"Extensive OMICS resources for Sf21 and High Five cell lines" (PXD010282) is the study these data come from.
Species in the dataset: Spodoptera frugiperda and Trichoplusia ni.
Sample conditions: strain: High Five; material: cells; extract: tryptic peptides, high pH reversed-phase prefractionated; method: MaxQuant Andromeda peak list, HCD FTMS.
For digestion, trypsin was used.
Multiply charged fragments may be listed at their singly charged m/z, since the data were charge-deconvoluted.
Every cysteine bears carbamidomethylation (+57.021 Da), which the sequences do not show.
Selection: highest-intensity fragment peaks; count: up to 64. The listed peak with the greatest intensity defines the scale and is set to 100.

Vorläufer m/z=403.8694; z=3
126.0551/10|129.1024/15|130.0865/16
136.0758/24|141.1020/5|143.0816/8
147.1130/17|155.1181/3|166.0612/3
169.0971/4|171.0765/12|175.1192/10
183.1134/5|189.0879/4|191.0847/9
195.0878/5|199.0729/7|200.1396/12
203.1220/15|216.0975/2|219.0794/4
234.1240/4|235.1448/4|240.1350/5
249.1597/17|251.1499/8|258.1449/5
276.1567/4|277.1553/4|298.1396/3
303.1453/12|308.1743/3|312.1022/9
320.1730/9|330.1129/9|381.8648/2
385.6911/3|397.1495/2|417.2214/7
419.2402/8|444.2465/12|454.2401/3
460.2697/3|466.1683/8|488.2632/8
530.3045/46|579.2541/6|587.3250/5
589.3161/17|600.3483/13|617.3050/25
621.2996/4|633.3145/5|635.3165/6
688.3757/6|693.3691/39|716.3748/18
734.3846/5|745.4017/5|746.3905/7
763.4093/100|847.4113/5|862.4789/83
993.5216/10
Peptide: ESMVYRPAEK (firm)
Mods: none; Share of listed intensity explained: 51%; Cleavages seen: 7 of 9; Neutral mass: 1208.586 Da
Ions assigned:
126.0551/10 <unknown>|129.1024/15 <y1-H2O>|130.0865/16 <y1-NH3>
136.0758/24 <imm. Y>|141.1020/5 <internal-PA-CO>|143.0816/8 <unknown>
147.1130/17 <y1>|155.1181/3 <unknown>|166.0612/3 <unknown>
169.0971/4 <internal-PA>|171.0765/12 <unknown>|175.1192/10 <unknown>
183.1134/5 <unknown>|189.0879/4 <a2>|191.0847/9 <internal-SM-CO>
195.0878/5 <unknown>|199.0729/7 <b2-H2O>|200.1396/12 <unknown>
203.1220/15 <unknown>|216.0975/2 <unknown>|219.0794/4 <internal-SM>
234.1240/4 <unknown>|235.1448/4 <unknown>|240.1350/5 <unknown>
249.1597/17 <unknown>|251.1499/8 <unknown>|258.1449/5 <y2-H2O>
276.1567/4 <y2>|277.1553/4 <unknown>|298.1396/3 <internal-PAE>
303.1453/12 <unknown>|308.1743/3 <unknown>|312.1022/9 <unknown>
320.1730/9 <internal-YR>|330.1129/9 <b3-H2O>|381.8648/2 <unknown>
385.6911/3 <unknown>|397.1495/2 <unknown>|417.2214/7 <unknown>
419.2402/8 <internal-VYR>|444.2465/12 <y4>|454.2401/3 <internal-RPAE>
460.2697/3 <unknown>|466.1683/8 <unknown>|488.2632/8 <y8-H2O++>
530.3045/46 <unknown>|579.2541/6 <unknown>|587.3250/5 <unknown>
589.3161/17 <unknown>|600.3483/13 <y5>|617.3050/25 <unknown>
621.2996/4 <unknown>|633.3145/5 <unknown>|635.3165/6 <unknown>
688.3757/6 <unknown>|693.3691/39 <unknown>|716.3748/18 <unknown>
734.3846/5 <unknown>|745.4017/5 <y6-H2O>|746.3905/7 <y6-NH3>
763.4093/100 <y6>|847.4113/5 <unknown>|862.4789/83 <y7>
993.5216/10 <y8>